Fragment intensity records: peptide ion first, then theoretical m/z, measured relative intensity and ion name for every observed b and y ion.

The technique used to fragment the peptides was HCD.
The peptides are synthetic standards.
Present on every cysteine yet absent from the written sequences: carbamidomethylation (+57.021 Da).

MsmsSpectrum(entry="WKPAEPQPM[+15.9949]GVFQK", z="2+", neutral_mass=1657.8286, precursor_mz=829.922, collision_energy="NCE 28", ms2=[(147.113, 4, "y1"), (275.171, 3, "y2"), (315.182, 35, "b2"), (422.240, 7, "y3"), (483.271, 2, "b4"), (524.268, 11, "y9 2+"), (578.330, 2, "y5"), (612.314, 9, "b5"), (672.834, 72, "y12 2+"), (736.882, 11, "y13 2+"), (756.869, 3, "b13 2+"), (822.418, 23, "y7"), (837.425, 4, "b7"), (1047.529, 51, "y9"), (1176.572, 7, "y10"), (1237.603, 3, "b11"), (1247.609, 3, "y11"), (1344.662, 100, "y12"), (1384.672, 2, "b12")])

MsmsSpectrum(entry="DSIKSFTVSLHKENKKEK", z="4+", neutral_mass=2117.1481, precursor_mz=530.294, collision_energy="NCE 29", ms2=[(147.113, 10, "y1"), (203.066, 8, "b2"), (276.155, 4, "y2"), (323.698, 4, "y5 2+"), (385.228, 2, "y9 3+"), (390.200, 4, "b7 2+"), (404.250, 4, "y3"), (414.238, 14, "y10 3+"), (444.245, 2, "b4"), (447.261, 12, "y11 3+"), (452.267, 4, "y7 2+"), (480.944, 4, "y12 3+"), (520.796, 33, "y8 2+"), (529.967, 35, "y13 3+"), (531.277, 4, "b5"), (558.977, 2, "y14 3+"), (577.338, 20, "y9 2+"), (601.676, 14, "y15 3+"), (608.322, 4, "b11 2+"), (620.854, 100, "y10 2+"), (639.370, 8, "y16 3+"), (658.021, 6, "b17 3+"), (668.381, 4, "y17 3+"), (670.388, 33, "y11 2+"), (672.370, 4, "b12 2+"), (678.346, 12, "b6"), (720.912, 14, "y12 2+"), (775.431, 4, "y6"), (779.393, 16, "b7"), (794.446, 4, "y13 2+"), (837.962, 10, "y14 2+"), (878.462, 2, "b8"), (903.526, 4, "y7")])

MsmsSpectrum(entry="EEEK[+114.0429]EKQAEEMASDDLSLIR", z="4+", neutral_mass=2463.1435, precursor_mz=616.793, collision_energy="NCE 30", ms2=[(175.119, 8, "y1"), (244.663, 3, "y4 2+"), (259.092, 5, "b2"), (288.203, 17, "y2"), (301.205, 2, "y5 2+"), (401.287, 23, "y3"), (416.232, 1, "y7 2+"), (488.319, 100, "y4"), (601.403, 19, "y5"), (608.278, 2, "b9 2+"), (672.799, 8, "b10 2+"), (716.430, 18, "y6"), (725.348, 1, "y13 2+"), (738.320, 10, "b11 2+"), (773.838, 11, "b12 2+"), (817.354, 2, "b13 2+"), (831.457, 10, "y7"), (874.868, 4, "b14 2+"), (887.411, 2, "b6"), (918.489, 12, "y8"), (932.381, 23, "b15 2+"), (989.526, 3, "y9"), (1015.469, 3, "b7"), (1086.506, 3, "b8"), (1215.549, 2, "b9")])

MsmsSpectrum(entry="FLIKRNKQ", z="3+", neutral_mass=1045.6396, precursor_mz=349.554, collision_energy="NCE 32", ms2=[(147.076, 36, "y1"), (261.160, 8, "b2"), (337.209, 25, "y5 2+"), (393.751, 51, "y6 2+"), (450.293, 29, "y7 2+"), (450.793, 11, "b7 2+"), (545.315, 36, "y4"), (658.440, 14, "b5"), (673.410, 100, "y5"), (786.494, 23, "y6")])